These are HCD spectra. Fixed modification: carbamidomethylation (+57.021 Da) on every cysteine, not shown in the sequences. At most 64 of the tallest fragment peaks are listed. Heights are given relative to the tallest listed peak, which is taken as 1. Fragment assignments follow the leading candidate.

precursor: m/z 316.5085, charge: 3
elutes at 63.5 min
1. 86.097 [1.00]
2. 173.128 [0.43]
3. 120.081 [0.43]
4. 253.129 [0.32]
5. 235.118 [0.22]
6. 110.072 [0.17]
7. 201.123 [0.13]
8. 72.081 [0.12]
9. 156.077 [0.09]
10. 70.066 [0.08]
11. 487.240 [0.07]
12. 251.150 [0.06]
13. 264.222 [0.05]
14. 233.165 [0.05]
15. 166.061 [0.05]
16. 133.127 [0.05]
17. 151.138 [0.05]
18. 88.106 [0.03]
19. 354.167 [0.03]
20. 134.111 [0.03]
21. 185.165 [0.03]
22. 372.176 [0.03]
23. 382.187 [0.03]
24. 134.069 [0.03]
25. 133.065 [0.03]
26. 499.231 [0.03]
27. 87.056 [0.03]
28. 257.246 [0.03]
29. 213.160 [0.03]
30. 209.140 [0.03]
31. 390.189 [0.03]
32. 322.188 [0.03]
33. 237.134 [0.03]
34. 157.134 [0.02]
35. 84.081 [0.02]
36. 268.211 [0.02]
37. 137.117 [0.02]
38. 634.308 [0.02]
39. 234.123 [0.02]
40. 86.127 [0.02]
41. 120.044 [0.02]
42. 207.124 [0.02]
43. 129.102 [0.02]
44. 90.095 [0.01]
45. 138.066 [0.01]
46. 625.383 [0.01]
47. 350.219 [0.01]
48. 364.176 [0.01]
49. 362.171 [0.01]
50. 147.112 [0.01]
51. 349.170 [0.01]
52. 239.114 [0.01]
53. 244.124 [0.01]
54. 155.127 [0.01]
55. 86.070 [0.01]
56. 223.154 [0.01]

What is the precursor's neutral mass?
Using (m/z − 1.00728) × 3, the mass is 946.504 Da.

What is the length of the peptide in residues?
The peptide has 8 residues.

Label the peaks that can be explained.
m/z 156.077: y1+ +H
m/z 253.129: y2+ +P
m/z 390.189: y3+ +H
m/z 487.240: y4+ +P
m/z 244.124: y4++
m/z 634.308: y5+ +F
m/z 201.123: b2+ +LS
m/z 138.066: y1-H2O+
m/z 235.118: y2-H2O+
m/z 372.176: y3-H2O+
m/z 173.128: a2+
m/z 382.187: int(FPH)
m/z 70.066: imm. P
m/z 86.097: imm. L/I
m/z 110.072: imm. H
m/z 120.081: imm. F

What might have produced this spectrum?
{"LSLFPHPH": 0.99}

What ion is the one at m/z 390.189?
m/z 390.189 is y3+: the last 3 residues (HPH), charge 1+.

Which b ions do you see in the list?
b2.

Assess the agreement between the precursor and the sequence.
Error in ppm: +1.2 (calculated m/z 316.5081).

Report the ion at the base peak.
The signal at m/z 86.097 corresponds to imm. L/I, namely the immonium ion of leucine or isoleucine.